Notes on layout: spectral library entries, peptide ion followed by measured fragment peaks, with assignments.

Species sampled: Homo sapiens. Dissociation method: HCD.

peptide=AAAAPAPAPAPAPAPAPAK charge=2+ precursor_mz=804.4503
BEGIN PEAKS
115.087 / 11 a2,
129.102 / 4 y1-18,
141.102 / 31 AP-28 internal,
143.081 / 25 b2,
147.112 / 6 y1,
169.097 / 89 AP internal,
186.123 / 5 a3,
201.123 / 3 y2-17,
214.118 / 100 b3,
222.124 / 5,
240.134 / 45 AAP internal,
242.114 / 4,
257.161 / 17 a4,
266.150 / 23 PAP internal,
275.171 / 3,
283.176 / 5,
285.155 / 26 b4,
297.191 / 4 y3-18,
309.192 / 12,
311.171 / 28 AAAP internal,
315.203 / 28 y3,
326.194 / 4,
337.187 / 67 APAP internal,
354.213 / 8 a5,
380.230 / 3,
382.208 / 27 b5,
386.239 / 3 y4,
403.231 / 3,
408.224 / 14,
410.239 / 25 y9^2,
425.250 / 6 a6,
434.239 / 6 PAPAP internal,
445.757 / 2 y10^2,
453.245 / 12 b6,
477.282 / 5,
479.261 / 3,
483.292 / 31 y5,
494.284 / 27 y11^2,
505.277 / 28 PAPAPA internal,
529.802 / 4 y12^2,
550.299 / 3 b7,
576.315 / 5,
578.330 / 12 y13^2,
613.849 / 2 y14^2,
645.371 / 5,
651.382 / 54 y7,
654.821 / 3,
655.322 / 5,
662.377 / 3 y15^2,
673.367 / 26,
722.420 / 6 y8,
744.405 / 3,
813.464 / 4,
819.472 / 74 y9,
841.458 / 15,
890.510 / 9 y10,
912.497 / 2,
987.561 / 83 y11,
1009.546 / 6,
1058.599 / 13 y12,
1155.651 / 59 y13,
1212.585 / 2,
1226.692 / 9 y14,
1323.741 / 26 y15
END PEAKS
Confidence: 99%

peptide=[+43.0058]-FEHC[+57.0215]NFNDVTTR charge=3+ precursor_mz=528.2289
BEGIN PEAKS
110.071 / 12 imm H,
120.081 / 100 imm F,
129.102 / 8,
130.086 / 4,
136.075 / 28,
147.112 / 4,
158.092 / 6 y1-17,
162.112 / 3,
163.086 / 23 a1,
173.128 / 7 VT-28 internal,
175.119 / 20 y1,
185.093 / 2 TT-18 internal,
187.107 / 4,
191.081 / 7 b1,
199.180 / 8,
201.123 / 3 VT internal,
203.102 / 3 TT internal,
207.113 / 2,
227.175 / 2,
229.099 / 3,
230.077 / 4 ND internal,
231.095 / 2,
235.143 / 3,
244.165 / 3,
249.098 / 4 EH-18 internal,
249.123 / 2,
259.139 / 5 y2-17,
262.119 / 3 NF internal,
267.109 / 5 EH internal,
276.166 / 10 y2,
284.125 / 2,
333.187 / 4,
341.218 / 8,
359.202 / 4 y3-18,
360.119 / 2,
360.186 / 4 y3-17,
377.213 / 60 y3,
395.651 / 5,
404.165 / 2,
412.142 / 2 HC[+57.0215]N internal,
414.176 / 4,
440.162 / 2,
457.183 / 6 b3,
476.281 / 25 y4,
524.183 / 2,
591.308 / 22 y5,
617.212 / 5 b4,
640.246 / 5,
643.235 / 2,
660.343 / 2,
678.344 / 2,
679.820 / 8,
687.344 / 2 y6-18,
688.245 / 3,
688.352 / 4,
703.254 / 3 a5,
705.351 / 17 y6,
714.234 / 2 b5-17,
731.254 / 13 b5,
835.321 / 2,
850.338 / 2,
878.320 / 4 b6,
1090.379 / 2,
1107.398 / 3 b8
END PEAKS
Confidence: 99%